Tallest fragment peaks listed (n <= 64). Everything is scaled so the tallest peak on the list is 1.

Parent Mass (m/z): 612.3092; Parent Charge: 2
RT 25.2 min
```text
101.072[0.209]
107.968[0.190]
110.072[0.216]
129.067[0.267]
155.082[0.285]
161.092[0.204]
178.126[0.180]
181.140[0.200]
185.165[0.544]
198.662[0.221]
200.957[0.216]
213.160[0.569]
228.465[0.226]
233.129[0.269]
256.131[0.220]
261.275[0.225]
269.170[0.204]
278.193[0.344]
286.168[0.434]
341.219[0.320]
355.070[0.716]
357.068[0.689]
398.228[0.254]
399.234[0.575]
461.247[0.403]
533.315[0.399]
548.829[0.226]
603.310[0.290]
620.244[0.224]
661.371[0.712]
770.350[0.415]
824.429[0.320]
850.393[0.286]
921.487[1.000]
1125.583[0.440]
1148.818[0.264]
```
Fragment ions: {"101.072": "a2", "129.067": "b2", "181.140": "y1", "256.131": "int PGT", "278.193": "y2", "461.247": "y9^2", "533.315": "y5", "603.310": "p-H2O^2", "661.371": "y7", "770.350": "b9-H2O", "824.429": "y8", "921.487": "y9"}
Top hit: GASSPYGAPGTPR(+6) (0.99)
Theoretical neutral mass: 1222.6038 Da
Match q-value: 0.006
Taxon: Homo sapiens
Observed mass: 1222.604 Da
Stretches of unproven order: G1-A2, G7-A8, P9-T11

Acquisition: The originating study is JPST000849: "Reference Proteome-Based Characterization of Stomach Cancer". Organism(s): Homo sapiens. Sample conditions: strain: SNU-16; material: cells; health: stomach cancer; fraction: fraction 6. Proteins were proteolysed with trypsin. Fragmentation: HCD; instrument: Q Exactive.